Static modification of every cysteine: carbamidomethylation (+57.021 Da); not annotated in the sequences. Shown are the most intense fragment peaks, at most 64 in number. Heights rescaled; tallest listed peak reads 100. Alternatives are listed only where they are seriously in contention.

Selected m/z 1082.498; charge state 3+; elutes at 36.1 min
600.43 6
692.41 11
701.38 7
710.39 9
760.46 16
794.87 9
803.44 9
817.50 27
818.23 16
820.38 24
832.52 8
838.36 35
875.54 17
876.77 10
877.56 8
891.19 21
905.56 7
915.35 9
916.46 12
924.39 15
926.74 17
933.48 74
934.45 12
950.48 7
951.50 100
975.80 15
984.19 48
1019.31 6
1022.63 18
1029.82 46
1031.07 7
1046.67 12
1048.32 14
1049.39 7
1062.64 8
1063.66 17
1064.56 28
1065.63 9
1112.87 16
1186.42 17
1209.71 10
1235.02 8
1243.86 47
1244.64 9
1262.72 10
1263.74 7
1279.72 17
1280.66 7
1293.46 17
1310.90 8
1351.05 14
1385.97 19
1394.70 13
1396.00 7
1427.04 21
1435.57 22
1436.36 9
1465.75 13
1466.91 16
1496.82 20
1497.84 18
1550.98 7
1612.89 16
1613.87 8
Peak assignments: 760.46 y7; 875.54 y8 +D; 1022.63 y9 +F; 1279.72 y11 +QE; 1394.70 y12 +D; 1465.75 y13 +A; 1612.89 y14 +F; 1019.31 y18^2; 1062.64 b10; 1209.71 b11 +F; 1496.82 b14 +TGE; 817.50 b15^2 +H; 891.19 b16^2 +F; 926.74 b17^2 +A; 984.19 b18^2 +D; 1048.32 b19^2 +Q; 1112.87 b20^2 +E; 1186.42 b21^2 +F; 1243.86 b22^2 +D; 1293.46 b23^2 +V; 1385.97 b25^2 +NA; 1435.57 b26^2 +V; 1262.72 y11-17; 1263.74 y11-17 iso1; 1280.66 y11 iso1; 1497.84 b14 iso1; 1613.87 y14 iso1
Candidates:
* VGTYEGRNANFTGEHFADQEFDVNAVTEK: 99%
Mods: none
Molecular formula: C141H205N39O50
Matched intensity: 43%
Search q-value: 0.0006
Protein match: Quinol oxidase subunit 2 (qoxA, P34957)
Residues: 204-232
Protein's organism: Bacillus subtilis

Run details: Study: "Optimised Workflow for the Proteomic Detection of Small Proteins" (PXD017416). The specimen is from Bacillus subtilis subsp. subtilis str. 168. Enzymatic digestion was performed using trypsin. Fragmented by CID. MS2 resolution: low (0.5 m/z tolerance).